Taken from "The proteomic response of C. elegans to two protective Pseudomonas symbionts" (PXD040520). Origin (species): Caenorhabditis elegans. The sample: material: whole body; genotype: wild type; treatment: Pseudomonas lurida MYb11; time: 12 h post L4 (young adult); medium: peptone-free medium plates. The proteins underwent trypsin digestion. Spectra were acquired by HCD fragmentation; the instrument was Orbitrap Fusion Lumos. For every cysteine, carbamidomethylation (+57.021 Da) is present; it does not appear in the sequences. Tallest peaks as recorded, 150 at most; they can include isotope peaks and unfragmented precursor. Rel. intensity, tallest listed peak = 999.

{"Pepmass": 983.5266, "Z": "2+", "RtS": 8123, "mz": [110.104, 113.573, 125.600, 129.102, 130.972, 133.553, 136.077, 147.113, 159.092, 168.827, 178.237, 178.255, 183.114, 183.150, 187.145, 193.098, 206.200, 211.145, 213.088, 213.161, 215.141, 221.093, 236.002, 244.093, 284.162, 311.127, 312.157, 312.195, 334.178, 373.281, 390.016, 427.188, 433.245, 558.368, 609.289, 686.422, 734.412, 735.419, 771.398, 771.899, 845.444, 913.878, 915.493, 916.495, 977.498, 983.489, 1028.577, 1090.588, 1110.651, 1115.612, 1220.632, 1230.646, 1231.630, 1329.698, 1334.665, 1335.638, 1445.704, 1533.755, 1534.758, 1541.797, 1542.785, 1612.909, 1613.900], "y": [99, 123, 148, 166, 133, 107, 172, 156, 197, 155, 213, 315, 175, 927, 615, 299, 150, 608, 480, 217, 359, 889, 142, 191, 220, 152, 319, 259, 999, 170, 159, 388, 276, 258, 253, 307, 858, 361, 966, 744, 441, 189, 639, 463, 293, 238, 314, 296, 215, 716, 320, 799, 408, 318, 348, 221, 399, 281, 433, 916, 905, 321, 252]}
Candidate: TIPLPDVDSINDQGQLLK
Confidence in the match: 0.99
Modifications: none; Chemical formula: C86H144N22O30; Calculated mass: 1965.0419 Da; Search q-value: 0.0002; Species: Caenorhabditis elegans; Measured neutral mass: 1965.039 Da
Interpreted peaks: 147.113 [y(1)]; 373.281 [y(3)]; 558.368 [y(5)]; 686.422 [y(6)]; 915.493 [y(8)]; 1028.577 [y(9)]; 1115.612 [y(10)]; 1230.646 [y(11)]; 1329.698 [y(12)]; 1541.797 [y(14)]; 771.398 [y(14)++]; 215.141 [b(2)]; 312.195 [b(3)]; 129.102 [y(1)-H2O]; 187.145 [a(2)]; 312.157 [int PDV]; 427.188 [int PDVD]; 771.899 [y(14)++ M+1]; 916.495 [y(8) M+1]
Another precursor seems to contribute: GYLVAQDELDQPLETFK/2 at m/z 983.49, with 221.093 [b(2)]; 334.178 [b(3)]; 433.245 [b(4)]; 734.412 [y(6)]; 977.498 [y(8)]; 1090.588 [y(9)]; 1533.755 [y(13)]